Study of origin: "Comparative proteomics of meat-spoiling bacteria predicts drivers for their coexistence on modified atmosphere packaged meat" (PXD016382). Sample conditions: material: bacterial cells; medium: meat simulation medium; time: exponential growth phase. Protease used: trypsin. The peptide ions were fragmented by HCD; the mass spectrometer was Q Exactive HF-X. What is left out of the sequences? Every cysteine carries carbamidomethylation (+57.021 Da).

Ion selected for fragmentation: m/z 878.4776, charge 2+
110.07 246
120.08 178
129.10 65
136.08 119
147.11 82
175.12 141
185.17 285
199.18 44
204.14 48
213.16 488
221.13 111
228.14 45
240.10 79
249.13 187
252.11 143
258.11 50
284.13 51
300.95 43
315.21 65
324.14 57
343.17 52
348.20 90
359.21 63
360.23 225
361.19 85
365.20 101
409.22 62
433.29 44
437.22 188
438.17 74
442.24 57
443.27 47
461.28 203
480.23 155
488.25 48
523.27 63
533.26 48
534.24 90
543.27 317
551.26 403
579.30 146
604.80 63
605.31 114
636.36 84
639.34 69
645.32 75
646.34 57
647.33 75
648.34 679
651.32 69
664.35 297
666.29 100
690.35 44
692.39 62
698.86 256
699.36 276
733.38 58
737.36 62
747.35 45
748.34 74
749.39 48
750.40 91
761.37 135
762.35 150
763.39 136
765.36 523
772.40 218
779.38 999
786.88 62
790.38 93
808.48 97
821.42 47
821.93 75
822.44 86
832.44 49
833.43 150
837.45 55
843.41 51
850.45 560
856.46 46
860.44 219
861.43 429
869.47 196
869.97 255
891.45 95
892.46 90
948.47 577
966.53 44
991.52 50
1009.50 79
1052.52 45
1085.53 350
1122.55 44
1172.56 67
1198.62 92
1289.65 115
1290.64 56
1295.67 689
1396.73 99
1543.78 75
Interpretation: LVFTPLHGTGQMLGER
Est. probability: 99%
Competing matches: none close
Mods: none | Calculated monoisotopic mass: 1754.9138 Da | Bonds covered: 12 of 15
Explained peaks: 110.07 is H immonium, 120.08 is F immonium, 175.12 is y1, 185.17 is a2, 213.16 is b2, 221.13 is internal FT-CO, 249.13 is internal FT, 348.20 is internal PLH, 360.23 is b3, 361.19 is y3, 409.22 is internal LHGT, 433.29 is a4, 437.22 is y8-H2O^2+, 443.27 is b4-H2O, 461.28 is b4, 543.27 is y10^2+, 605.31 is y5, 639.34 is y12-H2O^2+, 648.34 is y12^2+, 690.35 is y13-NH3^2+, 698.86 is y13^2+, 699.36 is y13^2+ M+1, 733.38 is y6, 763.39 is y14-H2O^2+, 772.40 is y14^2+, 808.48 is b7, 821.93 is y15^2+, 869.47 is precursor-H2O^2+, 869.97 is precursor-H2O^2+ M+1, 891.45 is y8, 948.47 is y9, 1085.53 is y10, 1198.62 is y11, 1295.67 is y12, 1396.73 is y13, 1543.78 is y14
Probable second peptide in the scan: AIGPEPWNAAYVEPSR (2+, m/z 878.95): 359.21 is y3, 488.25 is y4, 821.42 is y7, 892.46 is y8